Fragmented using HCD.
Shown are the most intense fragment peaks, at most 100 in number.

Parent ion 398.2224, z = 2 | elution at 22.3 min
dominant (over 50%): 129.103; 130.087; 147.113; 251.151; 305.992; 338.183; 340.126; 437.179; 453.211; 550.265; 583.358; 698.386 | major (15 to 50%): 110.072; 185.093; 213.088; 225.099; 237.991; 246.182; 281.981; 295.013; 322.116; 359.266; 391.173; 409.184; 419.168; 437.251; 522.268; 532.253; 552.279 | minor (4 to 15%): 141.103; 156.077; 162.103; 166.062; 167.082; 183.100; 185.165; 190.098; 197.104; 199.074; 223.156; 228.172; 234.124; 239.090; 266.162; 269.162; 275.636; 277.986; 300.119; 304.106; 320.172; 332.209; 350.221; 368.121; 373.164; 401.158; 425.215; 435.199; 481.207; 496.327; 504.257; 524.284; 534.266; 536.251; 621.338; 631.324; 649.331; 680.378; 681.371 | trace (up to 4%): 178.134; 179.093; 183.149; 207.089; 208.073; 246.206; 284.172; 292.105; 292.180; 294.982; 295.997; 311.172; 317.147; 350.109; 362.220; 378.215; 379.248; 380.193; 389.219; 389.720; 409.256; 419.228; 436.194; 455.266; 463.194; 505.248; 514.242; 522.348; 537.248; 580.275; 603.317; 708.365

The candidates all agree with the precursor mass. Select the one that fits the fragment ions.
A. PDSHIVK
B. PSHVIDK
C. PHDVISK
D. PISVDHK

Answer A: PDSHIVK. The number of matched b and y ions is 13 for A, 4 for B, 3 for C and 4 for D.

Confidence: 0.99
Ion assignments: 110.07 = Imm-H, 129.10 = y1-H2O, 130.09 = y1-NH3, 147.11 = y1, 185.09 = a2, 197.10 = internal SH-CO, 207.09 = internal SH-H2O, 213.09 = b2, 223.16 = internal HI-CO, 225.10 = internal SH, 228.17 = y2-H2O, 246.18 = y2, 251.15 = internal HI, 275.64 = b5++, 292.18 = y5++, 300.12 = b3, 320.17 = internal SHI-H2O, 322.12 = internal DSH-H2O, 338.18 = internal SHI, 340.13 = internal DSH, 350.22 = internal HIV, 359.27 = y3, 389.22 = prec-H2O++, 409.18 = a4, 419.17 = b4-H2O, 437.18 = b4, 437.25 = internal SHIV, 453.21 = internal DSHI, 496.33 = y4, 522.27 = a5, 532.25 = b5-H2O, 550.27 = b5, 583.36 = y5, 621.34 = a6, 631.32 = b6-H2O, 649.33 = b6, 680.38 = y6-H2O, 698.39 = y6